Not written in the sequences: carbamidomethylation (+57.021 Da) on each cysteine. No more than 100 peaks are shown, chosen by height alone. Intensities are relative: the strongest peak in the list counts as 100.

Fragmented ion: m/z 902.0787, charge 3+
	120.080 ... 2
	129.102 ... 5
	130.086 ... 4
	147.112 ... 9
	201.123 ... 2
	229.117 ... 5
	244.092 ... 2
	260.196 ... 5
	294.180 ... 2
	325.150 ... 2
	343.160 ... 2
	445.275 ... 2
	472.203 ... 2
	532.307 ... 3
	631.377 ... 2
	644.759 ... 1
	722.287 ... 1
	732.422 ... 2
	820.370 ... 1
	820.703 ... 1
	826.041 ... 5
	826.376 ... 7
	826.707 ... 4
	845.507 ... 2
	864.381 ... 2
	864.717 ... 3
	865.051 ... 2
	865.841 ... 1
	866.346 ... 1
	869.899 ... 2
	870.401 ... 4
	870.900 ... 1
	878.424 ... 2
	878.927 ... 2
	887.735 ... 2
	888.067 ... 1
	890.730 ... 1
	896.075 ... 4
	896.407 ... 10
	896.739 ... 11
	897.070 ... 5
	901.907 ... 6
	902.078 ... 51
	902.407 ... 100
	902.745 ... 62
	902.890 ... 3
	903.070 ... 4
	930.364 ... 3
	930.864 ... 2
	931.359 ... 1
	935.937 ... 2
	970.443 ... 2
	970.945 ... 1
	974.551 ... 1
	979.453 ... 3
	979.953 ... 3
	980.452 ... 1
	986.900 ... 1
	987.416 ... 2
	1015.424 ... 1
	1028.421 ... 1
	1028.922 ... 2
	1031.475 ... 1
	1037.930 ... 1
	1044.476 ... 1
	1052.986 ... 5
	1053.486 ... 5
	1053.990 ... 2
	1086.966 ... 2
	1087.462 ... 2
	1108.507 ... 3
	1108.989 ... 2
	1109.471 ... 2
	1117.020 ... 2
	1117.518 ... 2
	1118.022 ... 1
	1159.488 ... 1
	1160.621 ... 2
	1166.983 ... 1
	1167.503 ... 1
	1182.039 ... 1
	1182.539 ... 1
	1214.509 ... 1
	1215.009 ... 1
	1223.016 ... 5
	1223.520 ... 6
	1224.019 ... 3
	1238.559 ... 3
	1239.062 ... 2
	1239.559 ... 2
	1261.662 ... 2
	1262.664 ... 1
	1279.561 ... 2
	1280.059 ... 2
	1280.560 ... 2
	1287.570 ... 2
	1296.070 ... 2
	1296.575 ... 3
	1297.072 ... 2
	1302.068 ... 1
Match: not identified
Precursor neutral mass: 2703.214 Da

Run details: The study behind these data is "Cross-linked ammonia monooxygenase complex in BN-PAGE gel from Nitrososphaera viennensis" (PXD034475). The biological material was derived from Nitrososphaera viennensis EN76. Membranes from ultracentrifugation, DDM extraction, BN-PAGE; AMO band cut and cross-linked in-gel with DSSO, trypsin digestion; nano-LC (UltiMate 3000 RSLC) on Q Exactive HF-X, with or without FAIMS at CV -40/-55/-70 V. Recorded for this sample: strain: EN76; material: membrane protein complex (ammonia monooxygenase band); treatment: DSSO cross-linking; medium: freshwater medium with ammonium chloride and pyruvate, continuous culture; extract: DDM membrane extract, BN-PAGE band 7. The peptides result from digestion with trypsin. Fragmentation by HCD.